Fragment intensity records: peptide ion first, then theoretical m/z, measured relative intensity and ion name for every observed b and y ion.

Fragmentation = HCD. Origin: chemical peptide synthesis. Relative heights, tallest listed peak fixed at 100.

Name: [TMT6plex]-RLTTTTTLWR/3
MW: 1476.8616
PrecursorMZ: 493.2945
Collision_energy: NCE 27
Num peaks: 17
175.1190 68 y1
193.6393 9 b1^2
250.1813 4 b2^2
300.7052 8 b3^2
351.2290 11 b4^2
361.1983 11 y2
401.7528 12 b5^2
452.2767 13 b6^2
474.2823 30 y3
490.2640 11 y8^2
502.8005 46 b7^2
559.3425 100 b8^2
575.3300 34 y4
652.3822 30 b9^2
676.3777 28 y5
777.4254 12 y6
1117.6779 8 b8

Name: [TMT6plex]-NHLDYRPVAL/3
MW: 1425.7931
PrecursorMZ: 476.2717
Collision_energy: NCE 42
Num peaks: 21
132.1019 21 y1
203.1390 7 y2
241.1397 15 b2^2
297.6817 2 b3^2
344.2131 100 b1
355.1952 20 b4^2
399.2602 7 y4
417.2294 1 y7^2
436.7268 2 b5^2
481.2720 59 b2
514.7774 6 b6^2
542.3009 2 y9^2
555.3613 3 y5
563.3038 3 b7^2
594.3561 3 b3
612.8380 2 b8^2
709.3831 16 b4
718.4246 25 y6
833.4516 16 y7
872.4464 1 b5
946.5356 1 y8

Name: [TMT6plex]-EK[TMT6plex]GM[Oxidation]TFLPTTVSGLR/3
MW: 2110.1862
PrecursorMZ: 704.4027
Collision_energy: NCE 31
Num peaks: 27
175.1190 17 y1
358.7390 5 b2^2
359.2128 5 b1
387.2497 3 b3^2
415.7402 15 y8^2
432.2565 4 y4
460.7674 8 b4^2
472.2822 2 y9^2
511.2913 13 b5^2
531.3250 4 y5
584.8254 42 b6^2
632.3726 9 y6
641.3675 68 b7^2
733.4203 9 y7
740.4177 4 b9^2
790.9415 4 b10^2
830.4730 100 y8
840.4758 2 b11^2
876.9976 4 y14^2
883.9918 3 b12^2
912.5025 4 b13^2
943.5571 15 y9
969.0446 4 b14^2
1090.6255 19 y10
1168.6437 3 b6
1191.6732 6 y11
1281.7277 6 b7

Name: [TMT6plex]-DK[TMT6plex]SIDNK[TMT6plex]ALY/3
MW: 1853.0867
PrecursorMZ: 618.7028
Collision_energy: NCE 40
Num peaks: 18
182.0812 7 y1
295.1652 3 y2
345.1971 32 b1
351.7312 9 b2^2
395.2472 31 b3^2
451.7892 15 b4^2
509.3027 100 b5^2
566.3242 17 b6^2
723.4603 12 y4
744.9531 11 b7^2
755.4557 18 y9^2
789.4871 7 b3
837.5032 38 y5
952.5301 10 y6
1017.5981 13 b5
1065.6141 4 y7
1131.6410 4 b6
1152.6462 5 y8